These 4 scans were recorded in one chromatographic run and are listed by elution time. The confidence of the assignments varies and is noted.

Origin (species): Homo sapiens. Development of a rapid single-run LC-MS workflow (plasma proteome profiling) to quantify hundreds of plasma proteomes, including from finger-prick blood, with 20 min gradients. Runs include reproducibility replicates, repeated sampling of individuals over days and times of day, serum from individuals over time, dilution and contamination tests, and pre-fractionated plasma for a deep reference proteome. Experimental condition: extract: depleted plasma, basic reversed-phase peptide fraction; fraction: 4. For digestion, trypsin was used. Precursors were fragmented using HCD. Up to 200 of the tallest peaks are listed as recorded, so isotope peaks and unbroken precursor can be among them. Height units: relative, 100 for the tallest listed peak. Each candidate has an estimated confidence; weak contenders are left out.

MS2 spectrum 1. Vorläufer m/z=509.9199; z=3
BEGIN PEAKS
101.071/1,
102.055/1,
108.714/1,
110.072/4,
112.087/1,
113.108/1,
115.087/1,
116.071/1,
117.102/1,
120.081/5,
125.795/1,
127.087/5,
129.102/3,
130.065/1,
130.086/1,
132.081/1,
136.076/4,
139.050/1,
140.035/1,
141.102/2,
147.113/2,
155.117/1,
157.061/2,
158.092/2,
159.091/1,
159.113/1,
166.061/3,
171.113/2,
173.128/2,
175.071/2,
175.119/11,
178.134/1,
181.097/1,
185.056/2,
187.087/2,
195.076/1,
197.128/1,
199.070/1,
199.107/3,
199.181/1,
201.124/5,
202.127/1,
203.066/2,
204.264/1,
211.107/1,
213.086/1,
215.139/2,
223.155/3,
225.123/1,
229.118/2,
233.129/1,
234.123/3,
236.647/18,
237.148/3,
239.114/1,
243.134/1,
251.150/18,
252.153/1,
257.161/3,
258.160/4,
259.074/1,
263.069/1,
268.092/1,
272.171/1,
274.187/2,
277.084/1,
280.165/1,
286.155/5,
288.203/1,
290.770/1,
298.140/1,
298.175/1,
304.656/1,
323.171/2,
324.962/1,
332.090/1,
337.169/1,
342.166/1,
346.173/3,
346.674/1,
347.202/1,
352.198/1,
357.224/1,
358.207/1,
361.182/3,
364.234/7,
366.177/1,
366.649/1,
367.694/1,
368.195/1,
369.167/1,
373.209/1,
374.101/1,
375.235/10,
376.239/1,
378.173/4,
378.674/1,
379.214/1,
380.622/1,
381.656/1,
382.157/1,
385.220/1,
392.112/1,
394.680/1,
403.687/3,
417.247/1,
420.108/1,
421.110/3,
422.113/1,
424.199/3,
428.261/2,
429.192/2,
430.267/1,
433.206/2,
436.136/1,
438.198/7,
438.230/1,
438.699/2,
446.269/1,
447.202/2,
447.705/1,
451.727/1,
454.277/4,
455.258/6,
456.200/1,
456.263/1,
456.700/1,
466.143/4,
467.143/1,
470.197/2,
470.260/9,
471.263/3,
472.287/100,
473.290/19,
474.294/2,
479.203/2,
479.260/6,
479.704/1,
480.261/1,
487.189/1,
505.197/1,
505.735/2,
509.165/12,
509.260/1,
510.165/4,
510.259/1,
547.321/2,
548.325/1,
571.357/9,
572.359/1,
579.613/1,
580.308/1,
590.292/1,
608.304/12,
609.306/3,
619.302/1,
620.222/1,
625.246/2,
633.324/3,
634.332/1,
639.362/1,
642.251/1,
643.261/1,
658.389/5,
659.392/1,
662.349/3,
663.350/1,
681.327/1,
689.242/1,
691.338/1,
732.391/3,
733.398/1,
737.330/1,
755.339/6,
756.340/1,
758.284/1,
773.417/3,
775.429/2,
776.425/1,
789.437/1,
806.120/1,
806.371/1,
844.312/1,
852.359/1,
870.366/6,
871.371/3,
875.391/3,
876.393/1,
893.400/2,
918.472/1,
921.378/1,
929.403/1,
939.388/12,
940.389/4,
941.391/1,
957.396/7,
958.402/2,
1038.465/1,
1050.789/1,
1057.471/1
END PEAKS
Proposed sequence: LHIDEM[Oxidation]DSVPTVR (confidence 0.99)
Modifications: oxidation on M6
Elemental formula: C64H106N18O23S
Backbone bonds with an ion: 11 of 12
Order not fixed by the main ion series: L1-H2
Fragment assignments:
- 175.119: y1
- 274.187: y2
- 375.235: y3
- 472.287: y4
- 236.647: y4^2
- 571.357: y5
- 658.389: y6
- 773.417: y7
- 251.150: b2
- 364.234: b3
- 479.260: b4
- 608.304: b5
- 304.656: b5^2
- 755.339: b6
- 378.173: b6^2
- 870.366: b7
- 957.396: b8
- 479.203: b8^2
- 158.092: y1-17
- 257.161: y2-17
- 357.224: y3-18
- 358.207: y3-17
- 454.277: y4-18
- 455.258: y4-17
- 451.727: y8-18^2
- 590.292: b5-18
- 691.338: b6-64
- 737.330: b6-18
- 369.167: b6-18^2
- 806.371: b7-64
- 852.359: b7-18
- 893.400: b8-64
- 939.388: b8-18
- 470.197: b8-18^2
- 1038.465: b9-18
- 223.155: a2
- 580.308: a5
- 929.403: a8
- 171.113: internal PT-28
- 173.128: internal TV-28
- 175.071: internal DS-28
- 181.097: internal PT-18
- 185.056: internal DS-18
- 197.128: internal VP
- 199.107: internal PT
- 201.124: internal TV
- 203.066: internal DS
- 229.118: internal ID
- 259.074: internal EM[Oxidation]-18
- 263.069: internal M[Oxidation]D
- 277.084: internal EM[Oxidation]
- 280.165: internal VPT-18
- 298.175: internal VPT
- 366.177: internal HID
- 374.101: internal DEM[Oxidation]-18
- 392.112: internal DEM[Oxidation]
- 505.197: internal IDEM[Oxidation]
- 102.055: immonium E
- 110.072: immonium H
- 112.087: immonium R-17
- 202.127: internal TV iso1
- 237.148: y4^2 iso1
- 252.153: b2 iso1
- 376.239: y3 iso1
- 378.674: b6^2 iso1
- 456.263: y4-17 iso1
- 473.290: y4 iso1
- 474.294: y4 iso2
- 479.704: b8^2 iso1
- 480.261: b4 iso1
- 572.359: y5 iso1
- 609.306: b5 iso1
- 659.392: y6 iso1
- 756.340: b6 iso1
- 871.371: b7 iso1
- 940.389: b8-18 iso1
- 941.391: b8-18 iso2
- 958.402: b8 iso1

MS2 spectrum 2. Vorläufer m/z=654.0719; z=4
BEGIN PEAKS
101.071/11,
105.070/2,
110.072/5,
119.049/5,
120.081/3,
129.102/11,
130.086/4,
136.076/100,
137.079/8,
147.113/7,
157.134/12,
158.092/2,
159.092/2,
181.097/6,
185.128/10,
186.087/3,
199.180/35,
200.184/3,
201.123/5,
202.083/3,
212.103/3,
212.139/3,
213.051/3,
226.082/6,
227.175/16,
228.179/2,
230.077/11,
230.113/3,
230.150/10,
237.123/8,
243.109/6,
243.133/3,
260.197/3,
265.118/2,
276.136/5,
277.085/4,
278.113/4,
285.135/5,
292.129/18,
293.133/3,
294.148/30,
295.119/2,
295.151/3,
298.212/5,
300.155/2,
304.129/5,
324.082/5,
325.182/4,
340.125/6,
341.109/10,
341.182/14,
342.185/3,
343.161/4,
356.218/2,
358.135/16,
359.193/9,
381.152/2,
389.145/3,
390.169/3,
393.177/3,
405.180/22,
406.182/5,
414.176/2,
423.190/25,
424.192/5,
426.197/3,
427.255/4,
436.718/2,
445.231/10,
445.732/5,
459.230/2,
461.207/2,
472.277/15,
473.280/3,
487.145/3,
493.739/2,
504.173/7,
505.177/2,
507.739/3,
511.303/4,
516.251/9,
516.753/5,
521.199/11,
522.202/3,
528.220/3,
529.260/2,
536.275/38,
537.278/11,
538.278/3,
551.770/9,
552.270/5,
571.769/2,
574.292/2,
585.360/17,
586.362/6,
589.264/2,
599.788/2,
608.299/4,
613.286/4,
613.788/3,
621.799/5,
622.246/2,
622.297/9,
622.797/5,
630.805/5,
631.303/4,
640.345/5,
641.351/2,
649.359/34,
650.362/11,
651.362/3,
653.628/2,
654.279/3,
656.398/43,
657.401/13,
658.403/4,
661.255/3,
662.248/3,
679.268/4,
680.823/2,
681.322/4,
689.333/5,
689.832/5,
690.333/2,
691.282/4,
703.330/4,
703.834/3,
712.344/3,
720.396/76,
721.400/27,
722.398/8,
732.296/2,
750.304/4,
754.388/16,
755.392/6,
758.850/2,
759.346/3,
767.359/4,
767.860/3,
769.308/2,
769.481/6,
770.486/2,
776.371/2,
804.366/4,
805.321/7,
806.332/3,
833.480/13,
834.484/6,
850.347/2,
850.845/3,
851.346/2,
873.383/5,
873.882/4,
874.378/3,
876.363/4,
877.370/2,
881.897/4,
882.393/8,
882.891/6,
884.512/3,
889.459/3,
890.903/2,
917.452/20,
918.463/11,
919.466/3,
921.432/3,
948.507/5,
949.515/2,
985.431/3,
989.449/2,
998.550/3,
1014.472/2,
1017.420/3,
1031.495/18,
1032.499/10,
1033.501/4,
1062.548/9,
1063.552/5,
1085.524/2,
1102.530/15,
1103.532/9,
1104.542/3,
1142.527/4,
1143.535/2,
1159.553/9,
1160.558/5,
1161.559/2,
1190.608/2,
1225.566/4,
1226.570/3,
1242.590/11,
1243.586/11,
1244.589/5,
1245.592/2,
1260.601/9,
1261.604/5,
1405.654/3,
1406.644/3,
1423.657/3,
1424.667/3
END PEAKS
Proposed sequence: IIFHENYNAGTYQNDIALIEM[Oxidation]K (confidence 0.99)
Modifications: oxidation on M21
Elemental formula: C117H177N29O37S
Backbone bonds with an ion: 19 of 21
Order not fixed by the main ion series: F3-H4
Fragment assignments:
- 147.113: y1
- 294.148: y2
- 423.190: y3
- 536.275: y4
- 649.359: y5
- 325.182: y5^2
- 720.396: y6
- 833.480: y7
- 948.507: y8
- 1062.548: y9
- 1190.608: y10
- 227.175: b2
- 511.303: b4
- 640.345: b5
- 754.388: b6
- 917.452: b7
- 459.230: b7^2
- 1031.495: b8
- 516.251: b8^2
- 1102.530: b9
- 551.770: b9^2
- 1159.553: b10
- 1260.601: b11
- 630.805: b11^2
- 1423.657: b12
- 776.371: b13^2
- 890.903: b15^2
- 129.102: y1-18
- 130.086: y1-17
- 230.150: y2-64
- 276.136: y2-18
- 359.193: y3-64
- 405.180: y3-18
- 472.277: y4-64
- 585.360: y5-64
- 656.398: y6-64
- 769.481: y7-64
- 884.512: y8-64
- 998.550: y9-64
- 921.432: y16-18^2
- 1014.472: b8-17
- 507.739: b8-17^2
- 1142.527: b10-17
- 571.769: b10-17^2
- 1242.590: b11-18
- 621.799: b11-18^2
- 1405.654: b12-18
- 703.330: b12-18^2
- 767.359: b13-18^2
- 881.897: b15-18^2
- 882.393: b15-17^2
- 1225.566: b21-17^2
- 199.180: a2
- 889.459: a7
- 157.134: internal IA-28
- 158.092: internal NA-28
- 185.128: internal IA
- 186.087: internal NA
- 202.083: internal ND-28
- 212.103: internal AGT-18
- 230.077: internal ND
- 230.113: internal AGT
- 237.123: internal TY-28
- 243.109: internal QN
- 243.133: internal IE
- 265.118: internal TY
- 277.085: internal EM[Oxidation]
- 278.113: internal NY
- 285.135: internal FH
- 292.129: internal YQ
- 298.212: internal IAL
- 300.155: internal DIA
- 343.161: internal NDI
- 356.218: internal LIE
- 358.135: internal QND
- 381.152: internal HEN
- 390.169: internal IEM[Oxidation]
- 393.177: internal TYQ
- 414.176: internal FHE
- 427.255: internal ALIE
- 521.199: internal ENYN
- 528.220: internal FHEN
- 101.071: immonium Q
- 110.072: immonium H
- 120.081: immonium F
- 136.076: immonium Y
- 137.079: immonium Y iso1
- 200.184: a2 iso1
- 228.179: b2 iso1
- 293.133: internal YQ iso1
- 295.151: y2 iso1
- 406.182: y3-18 iso1
- 424.192: y3 iso1
- 473.280: y4-64 iso1
- 516.753: b8^2 iso1
- 522.202: internal ENYN iso1
- 537.278: y4 iso1
- 538.278: y4 iso2
- 552.270: b9^2 iso1
- 586.362: y5-64 iso1
- 631.303: b11^2 iso1
- 641.351: b5 iso1
- 650.362: y5 iso1
- 651.362: y5 iso2
- 657.401: y6-64 iso1
- 658.403: y6-64 iso2
- 703.834: b12-18^2 iso1
- 721.400: y6 iso1
- 722.398: y6 iso2
- 755.392: b6 iso1
- 767.860: b13-18^2 iso1
- 770.486: y7-64 iso1
- 834.484: y7 iso1
- 882.891: b15-17^2 iso1
- 918.463: b7 iso1
- 919.466: b7 iso2
- 949.515: y8 iso1
- 1032.499: b8 iso1
- 1033.501: b8 iso2
- 1063.552: y9 iso1
- 1103.532: b9 iso1
- 1104.542: b9 iso2
- 1143.535: b10-17 iso1
- 1160.558: b10 iso1
- 1161.559: b10 iso2
- 1243.586: b11-18 iso1
- 1244.589: b11-18 iso2
- 1245.592: b11-18 iso3
- 1261.604: b11 iso1
- 1424.667: b12 iso1

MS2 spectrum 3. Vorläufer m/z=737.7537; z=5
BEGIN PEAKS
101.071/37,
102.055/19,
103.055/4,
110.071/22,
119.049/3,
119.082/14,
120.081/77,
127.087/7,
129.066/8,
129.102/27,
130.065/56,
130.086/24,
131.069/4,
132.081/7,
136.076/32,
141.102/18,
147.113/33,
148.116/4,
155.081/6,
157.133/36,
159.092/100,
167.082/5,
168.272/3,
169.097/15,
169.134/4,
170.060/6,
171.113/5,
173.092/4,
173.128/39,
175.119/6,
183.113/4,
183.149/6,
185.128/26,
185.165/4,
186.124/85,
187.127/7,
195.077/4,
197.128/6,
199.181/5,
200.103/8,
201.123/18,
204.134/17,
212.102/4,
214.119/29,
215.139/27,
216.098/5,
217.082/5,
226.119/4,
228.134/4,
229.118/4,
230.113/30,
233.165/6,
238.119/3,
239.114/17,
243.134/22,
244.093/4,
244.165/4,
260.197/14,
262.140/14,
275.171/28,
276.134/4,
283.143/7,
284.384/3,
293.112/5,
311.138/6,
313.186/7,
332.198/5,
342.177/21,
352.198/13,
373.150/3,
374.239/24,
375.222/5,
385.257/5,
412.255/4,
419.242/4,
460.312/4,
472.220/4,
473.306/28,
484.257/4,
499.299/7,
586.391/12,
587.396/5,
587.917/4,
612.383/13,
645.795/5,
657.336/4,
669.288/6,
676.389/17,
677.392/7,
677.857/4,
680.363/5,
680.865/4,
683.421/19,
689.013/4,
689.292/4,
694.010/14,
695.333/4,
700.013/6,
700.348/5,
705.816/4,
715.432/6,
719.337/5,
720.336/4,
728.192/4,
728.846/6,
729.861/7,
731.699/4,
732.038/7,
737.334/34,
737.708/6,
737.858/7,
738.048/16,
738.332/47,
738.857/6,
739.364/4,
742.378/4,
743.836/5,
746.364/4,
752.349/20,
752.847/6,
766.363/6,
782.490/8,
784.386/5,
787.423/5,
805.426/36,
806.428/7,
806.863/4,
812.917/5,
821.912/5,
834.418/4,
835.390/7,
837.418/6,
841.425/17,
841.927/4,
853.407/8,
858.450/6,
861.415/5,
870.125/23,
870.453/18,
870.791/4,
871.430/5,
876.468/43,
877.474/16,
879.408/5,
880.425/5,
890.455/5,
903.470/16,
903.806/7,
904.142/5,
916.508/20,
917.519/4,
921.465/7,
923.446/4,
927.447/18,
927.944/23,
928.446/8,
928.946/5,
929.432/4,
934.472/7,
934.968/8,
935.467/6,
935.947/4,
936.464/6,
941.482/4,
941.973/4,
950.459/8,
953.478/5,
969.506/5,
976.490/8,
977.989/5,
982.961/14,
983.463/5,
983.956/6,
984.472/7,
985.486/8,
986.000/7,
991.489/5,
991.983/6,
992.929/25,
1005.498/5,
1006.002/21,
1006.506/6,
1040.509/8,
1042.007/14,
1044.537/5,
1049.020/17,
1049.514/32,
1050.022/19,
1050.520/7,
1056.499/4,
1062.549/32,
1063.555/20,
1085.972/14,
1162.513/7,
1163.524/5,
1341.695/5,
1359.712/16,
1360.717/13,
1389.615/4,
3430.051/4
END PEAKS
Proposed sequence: NVQFNYPHTSVTDVTQNN[Deamidated]FHNYFGGSEIVVAGK (confidence 0.40) or NVQFNYPHTSVTDVTQN[Deamidated]NFHNYFGGSEIVVAGK (confidence 0.30) or NVQFNYPHTSVTDVTQNNFHN[Deamidated]YFGGSEIVVAGK (confidence 0.15) or something unlisted (confidence 0.15)
Positional isomers that this scan does not fully resolve.
Fragment assignments for the first candidate:
- 147.113: y1
- 204.134: y2
- 275.171: y3
- 374.239: y4
- 473.306: y5
- 586.391: y6
- 715.432: y7
- 916.508: y10
- 812.917: y15^2
- 927.447: y17^2
- 1042.007: y19^2
- 214.119: b2
- 342.177: b3
- 752.349: b13^2
- 129.102: y1-18
- 130.086: y1-17
- 861.415: y16-18^2
- 982.961: y18-17^2
- 472.220: b4-17
- 743.836: b13-17^2
- 186.124: a2
- 228.134: internal VAG
- 101.071: immonium Q
- 102.055: immonium E
- 110.071: immonium H
- 120.081: immonium F
- 136.076: immonium Y
- 148.116: y1 iso1
- 187.127: a2 iso1
- 587.396: y6 iso1
- 752.847: b13^2 iso1
- 917.519: y10 iso1
- 927.944: y17^2 iso1
- 928.446: y17^2 iso2
- 928.946: y17^2 iso3
- 983.463: y18-17^2 iso1

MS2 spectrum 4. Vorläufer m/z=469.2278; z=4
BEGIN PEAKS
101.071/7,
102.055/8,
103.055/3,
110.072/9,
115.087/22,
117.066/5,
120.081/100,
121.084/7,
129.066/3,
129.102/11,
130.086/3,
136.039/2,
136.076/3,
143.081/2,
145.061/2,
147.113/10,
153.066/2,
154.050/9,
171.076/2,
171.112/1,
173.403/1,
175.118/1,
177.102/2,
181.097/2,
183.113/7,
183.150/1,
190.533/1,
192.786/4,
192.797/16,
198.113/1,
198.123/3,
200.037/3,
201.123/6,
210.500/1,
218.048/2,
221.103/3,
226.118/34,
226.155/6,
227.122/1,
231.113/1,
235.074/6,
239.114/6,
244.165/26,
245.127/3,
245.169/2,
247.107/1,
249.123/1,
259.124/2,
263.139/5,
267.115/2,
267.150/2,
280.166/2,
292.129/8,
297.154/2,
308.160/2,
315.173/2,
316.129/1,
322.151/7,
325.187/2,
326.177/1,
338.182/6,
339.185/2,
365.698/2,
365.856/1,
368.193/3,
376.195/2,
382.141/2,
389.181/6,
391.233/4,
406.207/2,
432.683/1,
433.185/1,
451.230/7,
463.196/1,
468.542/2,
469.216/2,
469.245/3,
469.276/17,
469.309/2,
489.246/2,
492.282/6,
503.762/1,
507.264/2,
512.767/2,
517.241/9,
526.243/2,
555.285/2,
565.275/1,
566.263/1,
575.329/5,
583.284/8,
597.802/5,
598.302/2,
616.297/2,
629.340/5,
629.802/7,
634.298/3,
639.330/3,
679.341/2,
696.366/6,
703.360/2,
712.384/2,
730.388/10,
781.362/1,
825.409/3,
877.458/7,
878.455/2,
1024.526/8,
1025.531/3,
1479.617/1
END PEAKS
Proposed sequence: SGFPQVSM[Oxidation]FFTHTFPK (confidence 0.99)
Modifications: oxidation on M8
Elemental formula: C89H124N20O23S
Backbone bonds with an ion: 13 of 15
Order not fixed by the main ion series: S1-G2, S7-M8
Fragment assignments:
- 147.113: y1
- 244.165: y2
- 391.233: y3
- 492.282: y4
- 629.340: y5
- 315.173: y5^2
- 730.388: y6
- 365.698: y6^2
- 877.458: y7
- 1024.526: y8
- 512.767: y8^2
- 629.802: y10^2
- 679.341: y11^2
- 145.061: b2
- 292.129: b3
- 389.181: b4
- 517.241: b5
- 129.102: y1-18
- 130.086: y1-17
- 226.155: y2-18
- 712.384: y6-18
- 503.762: y8-18^2
- 597.802: y10-64^2
- 117.066: a2
- 489.246: a5
- 198.123: internal PQ-28
- 221.103: internal TH-18
- 226.118: internal PQ
- 231.113: internal FT-18
- 235.074: internal SM[Oxidation]
- 239.114: internal TH
- 245.127: internal FP
- 249.123: internal FT
- 325.187: internal PQV
- 382.141: internal SM[Oxidation]F
- 101.071: immonium Q
- 110.072: immonium H
- 120.081: immonium F
- 121.084: immonium F iso1
- 227.122: internal PQ iso1
- 245.169: y2 iso1
- 598.302: y10-64^2 iso1
- 878.455: y7 iso1
- 1025.531: y8 iso1